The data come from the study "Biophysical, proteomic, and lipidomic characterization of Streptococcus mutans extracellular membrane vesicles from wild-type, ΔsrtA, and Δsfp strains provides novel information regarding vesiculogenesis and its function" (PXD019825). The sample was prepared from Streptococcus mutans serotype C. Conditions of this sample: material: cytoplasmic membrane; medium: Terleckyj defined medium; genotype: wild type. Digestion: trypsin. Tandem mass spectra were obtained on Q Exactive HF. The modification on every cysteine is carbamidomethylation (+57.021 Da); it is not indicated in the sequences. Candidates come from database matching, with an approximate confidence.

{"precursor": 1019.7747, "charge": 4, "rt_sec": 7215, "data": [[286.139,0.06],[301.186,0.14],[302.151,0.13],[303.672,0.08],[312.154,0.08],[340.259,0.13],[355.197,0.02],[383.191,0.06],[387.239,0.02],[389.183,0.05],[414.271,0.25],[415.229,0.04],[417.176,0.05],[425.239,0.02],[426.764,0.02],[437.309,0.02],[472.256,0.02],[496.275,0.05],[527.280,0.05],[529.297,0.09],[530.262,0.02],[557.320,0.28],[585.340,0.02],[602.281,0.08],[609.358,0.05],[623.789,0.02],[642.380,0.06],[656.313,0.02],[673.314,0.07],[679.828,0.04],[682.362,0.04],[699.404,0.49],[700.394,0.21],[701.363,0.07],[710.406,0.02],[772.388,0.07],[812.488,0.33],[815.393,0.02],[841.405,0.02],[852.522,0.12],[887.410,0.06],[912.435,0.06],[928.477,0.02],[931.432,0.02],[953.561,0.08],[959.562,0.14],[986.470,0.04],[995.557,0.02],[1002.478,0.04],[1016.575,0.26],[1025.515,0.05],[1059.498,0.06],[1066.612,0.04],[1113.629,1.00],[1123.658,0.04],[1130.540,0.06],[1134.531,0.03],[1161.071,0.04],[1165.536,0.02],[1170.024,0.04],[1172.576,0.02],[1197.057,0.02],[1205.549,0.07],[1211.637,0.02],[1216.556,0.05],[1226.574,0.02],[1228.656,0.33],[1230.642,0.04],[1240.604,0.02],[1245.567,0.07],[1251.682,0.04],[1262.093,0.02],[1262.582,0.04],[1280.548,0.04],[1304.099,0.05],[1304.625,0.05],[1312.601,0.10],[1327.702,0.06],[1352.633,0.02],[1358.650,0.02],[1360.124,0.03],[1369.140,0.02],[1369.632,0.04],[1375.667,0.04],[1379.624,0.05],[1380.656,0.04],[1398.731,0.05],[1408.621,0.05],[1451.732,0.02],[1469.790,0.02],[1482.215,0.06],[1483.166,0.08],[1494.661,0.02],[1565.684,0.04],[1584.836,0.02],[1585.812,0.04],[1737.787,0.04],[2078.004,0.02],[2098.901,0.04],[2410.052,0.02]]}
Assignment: LILPVDSKEANAFADYTEVKDTEGAAVDPGFLGLDIGPK [probable]
Modifications: none; Chemical formula: C184H287N43O61; Theoretical neutral mass: 4075.0678 Da; Precursor error: +0.5 ppm; Cleavages seen: 16 of 38; Protein match: Phosphoglycerate kinase (pgk, Q8DVV2); Position in protein: 264-302; Neutral mass: 4075.070 Da
Explained peaks: [(1113.629, "y11+"), (699.404, "y7+"), (812.488, "y8+"), (1228.656, "y12+"), (557.320, "y11++"), (1016.575, "y10+"), (414.271, "y4+"), (301.186, "y3+"), (959.562, "y9+"), (302.151, "internal PGF"), (340.259, "b3+"), (529.297, "y5+"), (312.154, "internal PVD"), (1482.215, "b28++"), (383.191, "internal AVDP"), (642.380, "y6+"), (286.139, "internal AVD"), (417.176, "internal DPGF"), (527.280, "internal PVDSK"), (1066.612, "b10+"), (1251.682, "b12+"), (585.340, "internal PGFLGL"), (1584.836, "b15+"), (1469.790, "b14+"), (1211.637, "y12-NH3+"), (437.309, "b4+"), (425.239, "internal LPVD"), (472.256, "internal PGFLG")]